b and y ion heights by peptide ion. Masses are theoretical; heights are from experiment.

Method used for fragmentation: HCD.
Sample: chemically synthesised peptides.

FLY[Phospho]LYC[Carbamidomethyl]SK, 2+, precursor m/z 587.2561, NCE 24
- 147.113: 3 = y1
- 234.145: 5 = y2
- 261.160: 26 = b2
- 394.175: 9 = y3
- 504.189: 20 = b3
- 513.722: 27 = y7++
- 557.239: 15 = y4
- 617.273: 7 = b4
- 670.323: 17 = y5
- 780.337: 2 = b5
- 913.353: 100 = y6
- 940.367: 1 = b6
- 1026.437: 12 = y7

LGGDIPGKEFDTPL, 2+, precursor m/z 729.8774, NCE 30
- 171.113: 4 = b2
- 229.155: 100 = y2
- 330.202: 6 = y3
- 343.161: 62 = b4
- 456.245: 20 = b5
- 502.258: 5 = y9++
- 664.330: 3 = b13++
- 849.435: 3 = y7
- 906.457: 5 = y8
- 1003.509: 84 = y9
- 1014.525: 3 = b10
- 1116.594: 3 = y10
- 1129.552: 5 = b11
- 1230.600: 26 = b12
- 1231.620: 12 = y11

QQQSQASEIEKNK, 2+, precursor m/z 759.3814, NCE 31
- 147.113: 16 = y1
- 257.124: 68 = b2
- 261.156: 82 = y2
- 385.183: 23 = b3
- 389.251: 70 = y3
- 472.215: 11 = b4
- 518.293: 64 = y4
- 523.777: 5 = y9++
- 567.293: 23 = y10++
- 631.377: 32 = y5
- 671.311: 7 = b6
- 686.329: 36 = b12++
- 695.352: 9 = y12++
- 760.420: 18 = y6
- 847.452: 77 = y7
- 887.385: 5 = b8
- 918.489: 100 = y8
- 1000.469: 5 = b9
- 1046.548: 36 = y9
- 1129.512: 7 = b10
- 1133.580: 98 = y10
- 1261.638: 64 = y11

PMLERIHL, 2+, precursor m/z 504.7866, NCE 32
- 132.102: 17 = y1
- 229.101: 24 = b2
- 269.161: 16 = y2
- 342.185: 3 = b3
- 439.239: 13 = b7++
- 456.260: 9 = y7++
- 538.346: 7 = y4
- 627.328: 14 = b5
- 667.389: 38 = y5
- 740.412: 11 = b6
- 780.473: 100 = y6
- 877.471: 8 = b7
- 911.513: 82 = y7

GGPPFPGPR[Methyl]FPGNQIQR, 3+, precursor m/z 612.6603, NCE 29
- 175.119: 2 = y1
- 212.103: 9 = b3
- 309.156: 3 = b4
- 456.224: 8 = b5
- 613.841: 2 = y10++
- 642.352: 3 = y11++
- 690.878: 73 = y12++
- 764.413: 15 = y13++
- 812.939: 100 = y14++
- 861.465: 4 = y15++

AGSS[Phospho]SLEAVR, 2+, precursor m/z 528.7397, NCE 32
- 129.066: 26 = b2
- 175.119: 29 = y1
- 216.098: 11 = b3
- 274.187: 14 = y2
- 294.179: 4 = y5++
- 345.224: 50 = y3
- 474.267: 100 = y4
- 493.221: 2 = y9++
- 587.351: 52 = y5
- 674.383: 41 = y6
- 841.382: 9 = y7
- 985.435: 3 = y9

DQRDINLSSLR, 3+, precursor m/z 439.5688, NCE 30
- 175.119: 21 = y1
- 244.093: 2 = b2
- 258.114: 10 = b4++
- 288.203: 7 = y2
- 371.678: 4 = b6++
- 375.235: 55 = y3
- 400.194: 8 = b3
- 428.220: 3 = b7++
- 462.267: 100 = y4
- 515.221: 32 = b4
- 537.307: 9 = y9++
- 575.351: 33 = y5
- 601.336: 1 = y10++
- 628.305: 22 = b5
- 689.394: 13 = y6
- 742.348: 47 = b6
- 855.432: 2 = b7